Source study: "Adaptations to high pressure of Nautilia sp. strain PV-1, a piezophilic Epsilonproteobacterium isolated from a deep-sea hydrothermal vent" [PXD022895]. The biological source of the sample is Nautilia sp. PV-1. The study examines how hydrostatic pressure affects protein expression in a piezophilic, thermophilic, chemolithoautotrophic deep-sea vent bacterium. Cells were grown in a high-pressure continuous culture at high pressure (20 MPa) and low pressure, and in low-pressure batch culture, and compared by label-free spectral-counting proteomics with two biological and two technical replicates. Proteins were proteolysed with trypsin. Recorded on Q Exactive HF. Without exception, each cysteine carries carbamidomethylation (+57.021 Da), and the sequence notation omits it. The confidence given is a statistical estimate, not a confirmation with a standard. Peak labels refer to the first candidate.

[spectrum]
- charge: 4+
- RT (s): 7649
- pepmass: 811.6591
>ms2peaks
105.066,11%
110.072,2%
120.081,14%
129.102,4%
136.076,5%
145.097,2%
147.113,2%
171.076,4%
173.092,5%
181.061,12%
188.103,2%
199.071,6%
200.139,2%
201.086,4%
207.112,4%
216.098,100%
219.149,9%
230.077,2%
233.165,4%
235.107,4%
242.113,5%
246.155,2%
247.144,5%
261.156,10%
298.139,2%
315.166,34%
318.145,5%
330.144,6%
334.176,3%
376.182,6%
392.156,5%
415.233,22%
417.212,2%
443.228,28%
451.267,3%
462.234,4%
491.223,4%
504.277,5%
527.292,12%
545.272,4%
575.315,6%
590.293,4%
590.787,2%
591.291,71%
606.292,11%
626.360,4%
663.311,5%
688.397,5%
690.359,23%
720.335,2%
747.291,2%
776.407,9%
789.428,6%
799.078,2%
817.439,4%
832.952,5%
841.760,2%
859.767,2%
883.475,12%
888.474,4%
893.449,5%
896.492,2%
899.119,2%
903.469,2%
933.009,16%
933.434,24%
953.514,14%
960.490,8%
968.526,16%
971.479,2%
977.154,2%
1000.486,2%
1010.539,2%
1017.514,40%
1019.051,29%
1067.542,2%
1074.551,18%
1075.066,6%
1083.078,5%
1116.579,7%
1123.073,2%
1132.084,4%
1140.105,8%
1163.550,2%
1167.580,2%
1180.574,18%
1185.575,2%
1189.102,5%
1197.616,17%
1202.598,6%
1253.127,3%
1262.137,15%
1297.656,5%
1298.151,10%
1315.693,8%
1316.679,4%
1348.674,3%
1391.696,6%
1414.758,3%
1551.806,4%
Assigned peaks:
  110.072 H immonium
  120.081 F immonium
  129.102 y1-H2O
  145.097 internal TA-CO
  147.113 y1
  173.092 internal TA
  188.103 a2
  199.071 b2-NH3
  200.139 internal AK
  201.086 internal AE
  207.112 internal FS-CO
  216.098 b2
  219.149 internal VF-CO
  230.077 internal DN
  235.107 internal FS
  247.144 internal VF
  261.156 y2
  298.139 b3-NH3
  315.166 b3
  334.176 internal VFS
  376.182 y3
  451.267 internal VTIH
  462.234 b4
  504.277 y4
  575.315 y5
  688.397 y6
  776.407 y14²⁺
  817.439 y7
  832.952 y15²⁺
  841.760 y23³⁺
  883.475 y16²⁺
  888.474 y8
  899.119 y25³⁺
  933.009 y17²⁺
  968.526 y18²⁺
  977.154 y27³⁺
  1000.486 y9-NH3
  1010.539 y19-NH3²⁺
  1017.514 y9
  1019.051 y19²⁺
  1083.078 y20²⁺
  1140.105 y21²⁺
  1185.575 y11-NH3
  1189.102 y22-NH3²⁺
  1197.616 y22²⁺
  1202.598 y11
  1253.127 y23-H2O²⁺
  1262.137 y23²⁺
  1297.656 y24²⁺
  1298.151 y24²⁺ iso1
  1315.693 y12
  1391.696 y26²⁺
  1414.758 y13
  1551.806 y14
Likeliest peptide: SQVFSTAEDNQTAVTIHVLQGEAELAKDNK (prob. 0.99)
Modifications: none | Precursor error: +0.5 ppm | Explained intensity: 56% | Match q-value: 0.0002 | Measured neutral mass: 3242.607 Da | Order not shown by the fragments: S1-Q2, Q20-G21